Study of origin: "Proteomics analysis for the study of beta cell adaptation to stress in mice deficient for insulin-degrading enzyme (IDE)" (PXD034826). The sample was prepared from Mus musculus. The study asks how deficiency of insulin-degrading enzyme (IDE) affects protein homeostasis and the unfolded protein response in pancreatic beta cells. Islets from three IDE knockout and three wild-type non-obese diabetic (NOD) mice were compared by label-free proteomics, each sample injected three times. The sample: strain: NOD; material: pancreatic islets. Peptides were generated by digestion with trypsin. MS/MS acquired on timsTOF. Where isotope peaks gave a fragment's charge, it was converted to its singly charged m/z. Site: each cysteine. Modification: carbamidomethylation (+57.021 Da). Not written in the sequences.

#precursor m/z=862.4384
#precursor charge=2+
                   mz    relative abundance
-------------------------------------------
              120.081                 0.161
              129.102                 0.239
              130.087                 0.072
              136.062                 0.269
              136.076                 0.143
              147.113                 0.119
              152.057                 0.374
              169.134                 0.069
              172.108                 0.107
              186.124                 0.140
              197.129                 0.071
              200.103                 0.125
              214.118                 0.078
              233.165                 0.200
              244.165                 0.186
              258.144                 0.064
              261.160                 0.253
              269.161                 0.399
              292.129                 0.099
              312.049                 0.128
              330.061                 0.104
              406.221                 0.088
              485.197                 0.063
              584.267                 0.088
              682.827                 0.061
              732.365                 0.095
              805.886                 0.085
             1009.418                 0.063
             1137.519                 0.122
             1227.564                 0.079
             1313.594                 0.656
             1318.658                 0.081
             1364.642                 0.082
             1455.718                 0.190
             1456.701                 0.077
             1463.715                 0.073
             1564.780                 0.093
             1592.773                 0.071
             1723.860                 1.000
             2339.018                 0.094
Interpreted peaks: y2 (269.161) | y3 (406.221) | y8 (1009.418) | y9 (1137.519) | y12 (1364.642) | y12(2+) (682.827) | y13 (1463.715) | y13(2+) (732.365) | y14(2+) (805.886) | b2 (261.160) | b12 (1318.658) | b13 (1455.718) | b14 (1592.773) | a2 (233.165) | a14 (1564.780) | precursor (1723.860) | VGG internal (214.118) | imm(F) (120.081)
Hits:
  IFVGGIKEDTEEHHL [0.98]
Formula: C77H118N20O25
Monoisotopic mass: 1722.8577 Da
Error: +2.6 ppm
Intensity explained: 49%
Bond coverage: 8 of 14
Peptide ends: one end was not made by the enzyme
Order not fixed by the main ion series: G4-I6, E8-E12